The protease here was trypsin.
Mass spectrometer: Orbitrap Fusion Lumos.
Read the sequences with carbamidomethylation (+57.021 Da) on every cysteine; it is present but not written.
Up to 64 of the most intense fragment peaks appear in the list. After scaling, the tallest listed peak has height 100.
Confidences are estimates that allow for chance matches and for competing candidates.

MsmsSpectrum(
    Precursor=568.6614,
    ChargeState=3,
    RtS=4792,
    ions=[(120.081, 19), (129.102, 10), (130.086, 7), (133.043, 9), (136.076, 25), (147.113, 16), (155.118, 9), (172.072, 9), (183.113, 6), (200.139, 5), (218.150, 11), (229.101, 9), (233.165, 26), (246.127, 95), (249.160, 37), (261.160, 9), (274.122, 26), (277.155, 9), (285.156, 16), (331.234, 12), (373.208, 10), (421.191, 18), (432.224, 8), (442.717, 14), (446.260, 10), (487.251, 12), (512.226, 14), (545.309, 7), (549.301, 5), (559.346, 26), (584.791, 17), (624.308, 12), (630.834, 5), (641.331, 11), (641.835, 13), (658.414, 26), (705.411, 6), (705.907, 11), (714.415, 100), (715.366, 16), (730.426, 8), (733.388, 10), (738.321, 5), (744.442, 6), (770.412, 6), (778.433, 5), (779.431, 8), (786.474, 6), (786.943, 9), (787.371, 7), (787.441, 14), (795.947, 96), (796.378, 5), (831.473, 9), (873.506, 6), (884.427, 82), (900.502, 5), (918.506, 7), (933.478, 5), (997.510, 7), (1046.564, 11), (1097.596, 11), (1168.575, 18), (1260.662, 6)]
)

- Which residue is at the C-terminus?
  Lysine, symbol K.

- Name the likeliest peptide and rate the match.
  IYTRPISSQVLDLAK
Estimated confidence: 99%
Could also be: none

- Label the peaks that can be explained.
  129.102,y1-H2O
130.086,y1-NH3
136.076,immonium Y
147.113,y1
200.139,y2-H2O
218.150,y2
249.160,a2
277.155,b2
331.234,y3
446.260,y4
559.346,y5
658.414,y6
705.411,y13-H2O++
705.907,y13-NH3++
714.415,y13++
744.442,b6
779.431,b14++
786.474,y7
786.943,y14-H2O++
787.441,y14-NH3++
795.947,y14++
831.473,b7
873.506,y8
900.502,b8-H2O
918.506,b8
1046.564,b9
Probably mixed in: CLFIGNLPYHNPEK/3 at m/z 567.95, with b2 274.122, y3 373.208, b3 421.191, y4 487.251, y5 624.308, y6 787.371, y7 884.427, y8 997.510, y10 1168.575